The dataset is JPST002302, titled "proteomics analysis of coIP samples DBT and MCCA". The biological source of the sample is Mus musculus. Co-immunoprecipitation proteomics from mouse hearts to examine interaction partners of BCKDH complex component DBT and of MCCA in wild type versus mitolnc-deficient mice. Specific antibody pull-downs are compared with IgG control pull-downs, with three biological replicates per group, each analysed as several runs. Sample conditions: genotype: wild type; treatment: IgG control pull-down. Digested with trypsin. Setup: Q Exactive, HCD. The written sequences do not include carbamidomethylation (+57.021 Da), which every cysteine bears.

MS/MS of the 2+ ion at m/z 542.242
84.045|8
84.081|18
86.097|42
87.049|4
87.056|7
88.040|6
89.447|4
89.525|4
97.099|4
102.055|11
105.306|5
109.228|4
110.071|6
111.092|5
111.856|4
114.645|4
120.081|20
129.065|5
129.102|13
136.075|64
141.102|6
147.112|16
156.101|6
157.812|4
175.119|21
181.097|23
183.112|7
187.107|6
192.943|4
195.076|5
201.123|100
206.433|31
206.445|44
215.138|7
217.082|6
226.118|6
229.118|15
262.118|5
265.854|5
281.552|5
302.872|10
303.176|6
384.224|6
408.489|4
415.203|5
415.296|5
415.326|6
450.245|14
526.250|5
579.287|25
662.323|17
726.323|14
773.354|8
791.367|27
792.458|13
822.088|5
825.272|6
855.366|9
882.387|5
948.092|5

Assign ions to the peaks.
imm. E-H2O 84.05
imm. L/I 86.10
a1 88.04
imm. E 102.06
imm. F 120.08
y1 175.12
a2 201.12
b2 229.12
y2 303.18
y3 450.25
y4 579.29
y5-CH4SO 662.32
y5 726.32
y6-CH4SO 791.37
y6 855.37

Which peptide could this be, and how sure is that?
DLEM[Oxidation]Q[Deamidated]FQR (very high)

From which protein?
Carnitine O-palmitoyltransferase 1, muscle isoform (Cpt1b, Q924X2), residues 359 to 366.

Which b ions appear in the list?
b2.

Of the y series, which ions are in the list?
y1, y2, y3, y4, y5 and y6.

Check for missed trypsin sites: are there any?
The peptide contains none.